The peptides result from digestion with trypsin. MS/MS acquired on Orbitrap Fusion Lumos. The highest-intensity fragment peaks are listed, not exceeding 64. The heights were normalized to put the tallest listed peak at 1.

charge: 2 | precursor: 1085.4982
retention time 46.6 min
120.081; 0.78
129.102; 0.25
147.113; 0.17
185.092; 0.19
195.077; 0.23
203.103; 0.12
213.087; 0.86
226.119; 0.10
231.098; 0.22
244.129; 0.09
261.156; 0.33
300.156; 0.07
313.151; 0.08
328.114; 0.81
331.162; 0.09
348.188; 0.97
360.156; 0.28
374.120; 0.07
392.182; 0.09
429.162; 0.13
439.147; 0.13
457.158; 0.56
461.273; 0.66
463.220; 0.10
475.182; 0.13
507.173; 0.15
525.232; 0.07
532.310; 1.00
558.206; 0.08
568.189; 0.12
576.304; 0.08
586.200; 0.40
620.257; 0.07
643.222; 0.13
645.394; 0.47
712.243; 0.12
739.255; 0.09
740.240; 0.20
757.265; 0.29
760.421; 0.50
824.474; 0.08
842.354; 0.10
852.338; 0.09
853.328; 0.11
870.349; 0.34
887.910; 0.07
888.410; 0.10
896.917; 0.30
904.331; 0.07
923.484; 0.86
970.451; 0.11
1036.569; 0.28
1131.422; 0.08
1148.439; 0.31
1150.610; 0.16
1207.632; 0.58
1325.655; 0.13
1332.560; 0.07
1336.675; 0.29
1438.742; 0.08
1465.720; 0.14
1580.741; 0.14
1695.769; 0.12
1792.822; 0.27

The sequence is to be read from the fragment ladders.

Charge 2+ and m/z 1085.4982 put the neutral mass of the precursor at 2168.982 Da.

y ladder, starting at 19.018 for water plus a proton, read from the C-terminus:
y1 147.113: +128.095 = K
y2 261.156: +114.043 = N
y3 348.188: +87.032 = S
y4 461.273: +113.085 = L/I
y5 532.310: +71.037 = A
y6 645.394: +113.084 = L/I
y7 760.421: +115.027 = D
y8 923.484: +163.063 = Y
y9 1036.569: +113.085 = L/I
y10 1150.610: +114.041 = N
y11 1207.632: +57.022 = G
y12 1336.675: +129.043 = E
y13 1465.720: +129.045 = E
y14 1580.741: +115.021 = D
y15 1695.769: +115.028 = D
y16 1792.822: +97.053 = P
Going from the last y ion to the whole peptide (MH+): 377.17 = an unassigned stretch

These singly charged ions give only part of the sequence: {377.17}PDDEEGNLYDLALSNK. Leu and Ile weigh the same, so both are written L.

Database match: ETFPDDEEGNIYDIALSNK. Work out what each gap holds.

377.17: ETF, 377.159 by calculation
The whole peptide comes to 2168.975 Da, against 2168.982 measured.

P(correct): 99%
Fragment matches: 120.081 imm(F), 129.102 y1-H2O, 147.113 y1, 203.103 a2, 213.087 b2-H2O, 231.098 b2, 244.129 y2-NH3, 261.156 y2, 300.156 internal-DIA, 328.114 internal-PDD, 331.162 y3-NH3, 348.188 y3, 360.156 b3-H2O, 374.120 internal-DEE, 392.182 internal-IYD, 457.158 internal-PDDE, 461.273 y4, 463.220 internal-YDIA, 475.182 internal-FPDD, 532.310 y5, 586.200 internal-PDDEE, 643.222 internal-PDDEEG, 645.394 y6, 760.421 y7, 887.910 y16-H2O 2+, 888.410 y16-NH3 2+, 896.917 y16 2+, 923.484 y8, 970.451 y17 2+, 1036.569 y9, 1150.610 y10, 1207.632 y11, 1336.675 y12, 1465.720 y13, 1580.741 y14, 1695.769 y15, 1792.822 y16